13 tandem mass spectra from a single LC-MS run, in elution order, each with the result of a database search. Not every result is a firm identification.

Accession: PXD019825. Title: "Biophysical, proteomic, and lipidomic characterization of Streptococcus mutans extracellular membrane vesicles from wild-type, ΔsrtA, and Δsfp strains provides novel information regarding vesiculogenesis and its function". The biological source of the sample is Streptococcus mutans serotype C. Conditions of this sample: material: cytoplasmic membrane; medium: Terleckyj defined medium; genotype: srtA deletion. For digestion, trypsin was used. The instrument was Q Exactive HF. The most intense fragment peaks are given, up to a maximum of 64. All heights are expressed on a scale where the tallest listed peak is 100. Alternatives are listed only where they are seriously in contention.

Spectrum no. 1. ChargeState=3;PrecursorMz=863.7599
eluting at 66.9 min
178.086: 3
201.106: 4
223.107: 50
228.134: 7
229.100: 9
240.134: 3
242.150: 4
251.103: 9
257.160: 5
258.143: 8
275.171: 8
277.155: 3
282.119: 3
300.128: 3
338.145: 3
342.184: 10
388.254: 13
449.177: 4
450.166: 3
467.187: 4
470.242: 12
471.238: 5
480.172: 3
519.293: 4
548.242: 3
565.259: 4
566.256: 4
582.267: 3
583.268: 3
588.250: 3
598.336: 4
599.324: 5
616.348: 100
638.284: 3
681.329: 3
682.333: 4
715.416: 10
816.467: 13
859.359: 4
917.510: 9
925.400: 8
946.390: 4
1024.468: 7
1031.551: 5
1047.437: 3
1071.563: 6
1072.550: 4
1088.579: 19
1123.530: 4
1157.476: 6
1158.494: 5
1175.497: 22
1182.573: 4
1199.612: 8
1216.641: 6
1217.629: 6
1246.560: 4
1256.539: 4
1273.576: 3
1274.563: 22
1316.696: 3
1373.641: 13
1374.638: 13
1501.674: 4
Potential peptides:
#1 SYN(deam)DIAGHSTQVVQGNTTVPMLQK (prob. 60%)
Explained peaks: 275.171 y2, 388.254 y3, 519.293 y4, 616.348 y5, 715.416 y6, 816.467 y7, 917.510 y8, 1031.551 y9, 1088.579 y10, 1216.641 y11, 251.103 b2, 859.359 b8, 946.390 b9, 1047.437 b10, 1175.497 b11, 588.250 b11++, 1274.563 b12, 1373.641 b13, 1501.674 b14, 257.160 y2-H2O, 258.143 y2-NH3, 599.324 y5-NH3, 1071.563 y10-NH3, 1199.612 y11-NH3, 1157.476 b11-H2O, 1256.539 b12-H2O, 223.107 a2, 201.106 PM-CO internal, 228.134 QV internal, 229.100 PM internal, 242.150 LQ internal, 282.119 GHS internal, 300.128 QGN internal, 342.184 PML internal, 470.242 PMLQ internal, 1374.638 b13 isotope

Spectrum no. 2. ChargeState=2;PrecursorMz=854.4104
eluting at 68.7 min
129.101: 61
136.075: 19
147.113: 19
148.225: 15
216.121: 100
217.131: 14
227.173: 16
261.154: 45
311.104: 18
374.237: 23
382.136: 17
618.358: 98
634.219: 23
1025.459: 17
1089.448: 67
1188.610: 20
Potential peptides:
#1 M(ox)YAHDILNDPFLNK with an M+1 precursor (prob. 99%)
Modified residues: oxidation on M1 | Calculated monoisotopic mass: 1705.8134 Da | Share of listed intensity explained: 78% | Backbone bonds with an ion: 8 of 13 | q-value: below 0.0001
Explained peaks: 147.113 y1, 261.154 y2, 374.237 y3, 618.358 y5, 1188.610 y10, 311.104 b2, 382.136 b3, 634.219 b5, 1089.448 b9, 129.101 y1-H2O, 1025.459 b9-CH4SO, 227.173 IL internal, 136.075 immonium Y

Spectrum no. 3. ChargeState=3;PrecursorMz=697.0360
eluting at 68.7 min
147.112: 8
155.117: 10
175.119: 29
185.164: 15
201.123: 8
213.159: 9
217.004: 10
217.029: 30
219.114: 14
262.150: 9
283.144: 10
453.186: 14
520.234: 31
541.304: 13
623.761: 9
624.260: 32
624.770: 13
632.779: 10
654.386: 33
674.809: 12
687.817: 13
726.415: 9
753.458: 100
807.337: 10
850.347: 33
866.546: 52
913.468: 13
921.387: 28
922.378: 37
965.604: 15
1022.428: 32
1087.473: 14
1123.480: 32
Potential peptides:
#1 VRGLDIVIVTTANTDEESR with an M+1 precursor (prob. 99%)
Modified residues: none | Calculated monoisotopic mass: 2087.0859 Da | Share of listed intensity explained: 62% | Backbone bonds with an ion: 11 of 18 | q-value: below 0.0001
Explained peaks: 175.119 y1, 262.150 y2, 520.234 y4, 850.347 y7, 921.387 y8, 1022.428 y9, 1123.480 y10, 541.304 b5, 654.386 b6, 753.458 b7, 866.546 b8, 965.604 b9, 185.164 IV-CO internal, 201.123 VT internal, 213.159 IV internal

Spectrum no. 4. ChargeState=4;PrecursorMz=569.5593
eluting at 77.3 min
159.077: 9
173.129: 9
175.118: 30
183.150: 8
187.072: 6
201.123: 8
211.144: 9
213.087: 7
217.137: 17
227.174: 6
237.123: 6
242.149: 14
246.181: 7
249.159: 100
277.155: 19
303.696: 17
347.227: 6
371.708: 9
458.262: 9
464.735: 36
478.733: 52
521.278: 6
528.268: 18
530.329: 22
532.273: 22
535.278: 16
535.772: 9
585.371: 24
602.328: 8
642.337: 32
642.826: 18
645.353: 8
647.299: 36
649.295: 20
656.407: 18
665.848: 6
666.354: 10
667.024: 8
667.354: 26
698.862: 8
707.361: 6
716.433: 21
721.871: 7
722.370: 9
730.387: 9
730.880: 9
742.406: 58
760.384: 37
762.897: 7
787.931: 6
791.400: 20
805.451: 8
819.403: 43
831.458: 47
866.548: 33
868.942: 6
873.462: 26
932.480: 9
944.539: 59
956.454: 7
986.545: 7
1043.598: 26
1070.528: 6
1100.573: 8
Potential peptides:
#1 YIFTERNGIHVIDLQQTVK with an M+1 precursor (prob. 70%)
#2 YIFTERN(deam)GIHVIDLQQTVK (prob. 15%)
Either deamidation, or the instrument picked a heavier isotope.
Explained peaks for the leading candidate: 246.181 y2, 347.227 y3, 716.433 y6, 831.458 y7, 944.539 y8, 1043.598 y9, 277.155 b2, 665.848 b11++, 458.262 y4-NH3, 249.159 a2, 666.354 b11++ isotope

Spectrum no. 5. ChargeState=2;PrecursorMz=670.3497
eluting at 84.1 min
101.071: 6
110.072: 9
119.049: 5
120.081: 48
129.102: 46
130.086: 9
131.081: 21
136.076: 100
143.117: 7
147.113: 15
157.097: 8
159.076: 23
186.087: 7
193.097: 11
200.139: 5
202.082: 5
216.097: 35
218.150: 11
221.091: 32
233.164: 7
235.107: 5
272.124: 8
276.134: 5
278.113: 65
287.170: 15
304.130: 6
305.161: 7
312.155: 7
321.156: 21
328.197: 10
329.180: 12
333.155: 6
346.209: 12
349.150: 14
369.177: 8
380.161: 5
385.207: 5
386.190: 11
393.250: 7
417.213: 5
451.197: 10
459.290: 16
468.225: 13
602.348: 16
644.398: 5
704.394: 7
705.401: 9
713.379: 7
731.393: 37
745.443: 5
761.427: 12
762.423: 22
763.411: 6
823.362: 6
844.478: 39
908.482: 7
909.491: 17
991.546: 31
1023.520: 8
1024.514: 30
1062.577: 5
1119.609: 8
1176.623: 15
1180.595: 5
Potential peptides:
#1 YGGAFLEE(me)LQAK (prob. 85%)
Modified residues: methylation on E8 | Calculated monoisotopic mass: 1338.6820 Da | Share of listed intensity explained: 64% | Backbone bonds with an ion: 11 of 11 | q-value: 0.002
Explained peaks: 147.113 y1, 218.150 y2, 346.209 y3, 459.290 y4, 602.348 y5, 731.393 y6, 844.478 y7, 991.546 y8, 1062.577 y9, 1119.609 y10, 1176.623 y11, 221.091 b2, 278.113 b3, 349.150 b4, 129.102 y1-H2O, 130.086 y1-NH3, 200.139 y2-H2O, 328.197 y3-H2O, 329.180 y3-NH3, 713.379 y6-H2O, 193.097 a2, 321.156 a4, 186.087 GGA internal, 276.134 GAF internal, 333.155 GGAF internal, 385.207 E(me)LQ internal, 386.190 LEE(me) internal, 101.071 immonium Q, 120.081 immonium F, 136.076 immonium Y

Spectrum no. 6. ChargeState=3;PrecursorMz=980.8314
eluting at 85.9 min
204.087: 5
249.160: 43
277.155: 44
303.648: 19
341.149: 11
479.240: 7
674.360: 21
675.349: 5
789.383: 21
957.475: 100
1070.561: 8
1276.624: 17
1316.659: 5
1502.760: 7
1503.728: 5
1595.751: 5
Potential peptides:
#1 YLLPNESYTTQKGEFVIPAN(deam)SLANNR (prob. 50%)
Explained peaks: 674.360 y6, 789.383 y7, 957.475 y9, 479.240 y9++, 1070.561 y10, 1502.760 y14, 277.155 b2, 249.160 a2

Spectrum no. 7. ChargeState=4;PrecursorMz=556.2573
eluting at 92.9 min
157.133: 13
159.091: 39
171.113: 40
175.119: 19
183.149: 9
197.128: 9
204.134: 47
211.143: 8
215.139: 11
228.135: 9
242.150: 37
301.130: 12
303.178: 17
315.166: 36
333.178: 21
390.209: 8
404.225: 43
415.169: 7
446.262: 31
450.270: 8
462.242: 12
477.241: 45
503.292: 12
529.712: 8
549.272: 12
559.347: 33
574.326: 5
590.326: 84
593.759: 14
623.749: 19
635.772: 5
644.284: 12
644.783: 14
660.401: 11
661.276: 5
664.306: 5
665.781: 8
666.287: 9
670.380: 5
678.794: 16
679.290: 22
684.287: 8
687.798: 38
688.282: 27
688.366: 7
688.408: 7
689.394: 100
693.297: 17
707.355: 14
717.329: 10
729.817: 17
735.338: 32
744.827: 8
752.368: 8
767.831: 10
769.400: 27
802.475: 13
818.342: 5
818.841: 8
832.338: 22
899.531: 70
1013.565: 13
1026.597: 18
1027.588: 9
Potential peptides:
#1 ADKFSWISTGGGASMELLEGK + a calcium ion in place of two protons (+37.947 Da) (site open) (prob. 90%)
Explained peaks: 204.134 y2, 333.178 y3, 446.262 y4, 559.347 y5, 593.759 y12++, 644.284 y13++, 687.798 y14++, 315.166 b3, 462.242 b4, 549.272 b5, 735.338 b6, 832.338 b16++, 635.772 y13-NH3++, 678.794 y14-H2O++, 679.290 y14-NH3++, 717.329 b6-H2O, 707.355 a6, 159.091 immonium W, 644.783 y13++ isotope

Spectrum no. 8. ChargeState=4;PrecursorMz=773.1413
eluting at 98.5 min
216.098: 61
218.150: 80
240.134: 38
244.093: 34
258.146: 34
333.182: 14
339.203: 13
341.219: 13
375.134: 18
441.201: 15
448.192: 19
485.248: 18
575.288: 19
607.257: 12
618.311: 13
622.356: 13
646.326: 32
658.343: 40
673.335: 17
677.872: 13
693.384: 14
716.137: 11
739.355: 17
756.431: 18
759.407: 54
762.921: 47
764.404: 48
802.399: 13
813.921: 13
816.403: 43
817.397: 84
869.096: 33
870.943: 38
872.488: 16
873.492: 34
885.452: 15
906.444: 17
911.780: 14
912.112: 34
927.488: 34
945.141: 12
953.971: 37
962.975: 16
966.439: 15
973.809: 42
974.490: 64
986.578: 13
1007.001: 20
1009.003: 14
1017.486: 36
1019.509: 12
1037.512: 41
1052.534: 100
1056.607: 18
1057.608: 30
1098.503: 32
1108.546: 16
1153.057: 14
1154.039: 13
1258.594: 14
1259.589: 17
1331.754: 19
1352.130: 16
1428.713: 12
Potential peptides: no confident match

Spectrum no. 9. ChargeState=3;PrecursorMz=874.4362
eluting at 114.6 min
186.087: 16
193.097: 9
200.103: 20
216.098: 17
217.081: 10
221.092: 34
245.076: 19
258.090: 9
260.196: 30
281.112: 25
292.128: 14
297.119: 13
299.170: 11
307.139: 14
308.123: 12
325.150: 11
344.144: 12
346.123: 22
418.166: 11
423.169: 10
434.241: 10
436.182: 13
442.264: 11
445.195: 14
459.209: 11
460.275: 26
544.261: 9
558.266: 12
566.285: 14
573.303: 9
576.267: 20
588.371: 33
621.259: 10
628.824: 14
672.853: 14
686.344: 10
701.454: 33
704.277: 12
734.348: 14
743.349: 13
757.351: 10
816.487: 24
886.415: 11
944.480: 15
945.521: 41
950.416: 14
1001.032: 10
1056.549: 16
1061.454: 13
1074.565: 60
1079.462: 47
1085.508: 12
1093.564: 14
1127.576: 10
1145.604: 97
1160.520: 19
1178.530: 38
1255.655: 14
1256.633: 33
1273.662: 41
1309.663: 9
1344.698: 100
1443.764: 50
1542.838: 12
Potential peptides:
#1 SGHLDIHKAHTFVVDEADMTLDLG (prob. 30%)
Explained peaks: 1079.462 y10, 1178.530 y11, 1344.698 b12, 672.853 b12++, 1443.764 b13, 1542.838 b14, 1061.454 y10-H2O, 1160.520 y11-H2O

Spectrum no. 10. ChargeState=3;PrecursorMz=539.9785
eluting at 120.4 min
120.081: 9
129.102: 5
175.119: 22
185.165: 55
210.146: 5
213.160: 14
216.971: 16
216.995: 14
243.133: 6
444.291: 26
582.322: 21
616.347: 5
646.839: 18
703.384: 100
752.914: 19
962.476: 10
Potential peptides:
#1 IVLEVALELGDGLVR with a sodium ion in place of a proton (+21.982 Da) (unlocalised) (prob. 90%)
Explained peaks: 175.119 y1, 444.291 y4, 616.347 y6, 582.322 y11++, 646.839 y12++, 703.384 y13++, 752.914 y14++, 213.160 b2, 185.165 a2, 243.133 LE internal

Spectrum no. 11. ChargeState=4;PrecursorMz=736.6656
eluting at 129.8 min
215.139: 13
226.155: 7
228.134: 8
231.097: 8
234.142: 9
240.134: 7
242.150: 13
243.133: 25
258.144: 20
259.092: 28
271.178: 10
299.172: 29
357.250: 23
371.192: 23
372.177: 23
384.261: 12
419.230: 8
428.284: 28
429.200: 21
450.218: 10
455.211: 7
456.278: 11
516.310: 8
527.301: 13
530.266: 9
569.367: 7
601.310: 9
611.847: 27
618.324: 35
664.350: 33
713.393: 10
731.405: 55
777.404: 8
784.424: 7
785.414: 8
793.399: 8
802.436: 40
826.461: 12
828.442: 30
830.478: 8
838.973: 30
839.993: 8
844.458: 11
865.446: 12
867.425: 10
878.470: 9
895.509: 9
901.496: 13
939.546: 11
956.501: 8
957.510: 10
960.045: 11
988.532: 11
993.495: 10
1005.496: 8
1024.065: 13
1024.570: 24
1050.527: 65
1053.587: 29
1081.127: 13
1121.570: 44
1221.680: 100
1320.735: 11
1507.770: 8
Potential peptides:
#1 AGIGIEEILEQIVEKVPAPKGDVEAPLK with an M+1 precursor (prob. 60%)
#2 AGIGIEEILEQ(deam)IVEKVPAPKGDVEAPLK (prob. 25%)
Either deamidation, or the instrument picked a heavier isotope.
Explained peaks for the leading candidate: 357.250 y3, 428.284 y4, 828.442 y8, 1053.587 y10, 527.301 y10++, 1221.680 y12, 1320.735 y13, 838.973 y16++, 895.509 y17++, 1024.065 y19++, 844.458 y23+++, 242.150 b3, 299.172 b4, 830.478 y16-NH3++, 901.496 b17-NH3++, 228.134 GIG internal, 371.192 LEQ internal, 456.278 VEKV internal, 1024.570 y19++ isotope

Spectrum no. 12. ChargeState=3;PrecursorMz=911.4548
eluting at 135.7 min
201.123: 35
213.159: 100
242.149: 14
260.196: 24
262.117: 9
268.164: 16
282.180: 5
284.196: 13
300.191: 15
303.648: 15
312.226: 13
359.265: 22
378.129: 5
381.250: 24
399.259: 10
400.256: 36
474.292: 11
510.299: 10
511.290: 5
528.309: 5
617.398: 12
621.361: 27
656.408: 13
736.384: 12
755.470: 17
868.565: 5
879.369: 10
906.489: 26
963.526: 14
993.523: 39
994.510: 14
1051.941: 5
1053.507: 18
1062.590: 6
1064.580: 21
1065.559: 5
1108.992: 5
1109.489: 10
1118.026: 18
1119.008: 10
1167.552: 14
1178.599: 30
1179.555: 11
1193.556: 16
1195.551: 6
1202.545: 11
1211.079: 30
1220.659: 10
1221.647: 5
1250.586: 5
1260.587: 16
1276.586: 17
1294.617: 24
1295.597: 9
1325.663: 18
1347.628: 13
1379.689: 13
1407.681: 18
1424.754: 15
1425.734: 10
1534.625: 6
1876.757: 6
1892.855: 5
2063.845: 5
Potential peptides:
#1 VLVSVENVDTDTIFNASGLDFDVLK, carrying a sodium ion in place of a proton (+21.982 Da) at an undetermined site (prob. 90%)
Explained peaks: 260.196 y2, 359.265 y3, 474.292 y4, 621.361 y5, 736.384 y6, 906.489 y8, 993.523 y9, 1064.580 y10, 1178.599 y11, 1325.663 y12, 1892.855 y17, 1053.507 y19++, 1118.026 y20++, 1167.552 y21++, 1211.079 y22++, 1260.587 y23++, 213.159 b2, 312.226 b3, 399.259 b4, 1193.556 b11, 1294.617 b12, 1407.681 b13, 1202.545 y22-NH3++, 381.250 b4-H2O, 1276.586 b12-H2O, 1379.689 a13, 262.117 FN internal, 282.180 LVS-H2O internal, 300.191 LVS internal, 378.129 DFD internal

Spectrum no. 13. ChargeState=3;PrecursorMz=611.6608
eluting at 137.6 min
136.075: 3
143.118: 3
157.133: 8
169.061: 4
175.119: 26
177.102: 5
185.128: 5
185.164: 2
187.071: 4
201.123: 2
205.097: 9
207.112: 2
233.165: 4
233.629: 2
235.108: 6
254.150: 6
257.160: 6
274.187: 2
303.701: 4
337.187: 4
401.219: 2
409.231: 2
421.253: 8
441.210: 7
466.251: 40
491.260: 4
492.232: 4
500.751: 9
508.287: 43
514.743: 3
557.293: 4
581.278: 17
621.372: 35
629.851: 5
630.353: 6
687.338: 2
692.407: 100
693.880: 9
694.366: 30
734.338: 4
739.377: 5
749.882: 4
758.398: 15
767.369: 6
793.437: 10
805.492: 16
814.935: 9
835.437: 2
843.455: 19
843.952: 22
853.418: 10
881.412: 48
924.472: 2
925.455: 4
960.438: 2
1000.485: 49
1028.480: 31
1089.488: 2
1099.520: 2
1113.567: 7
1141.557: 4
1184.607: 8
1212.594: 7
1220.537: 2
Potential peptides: not identified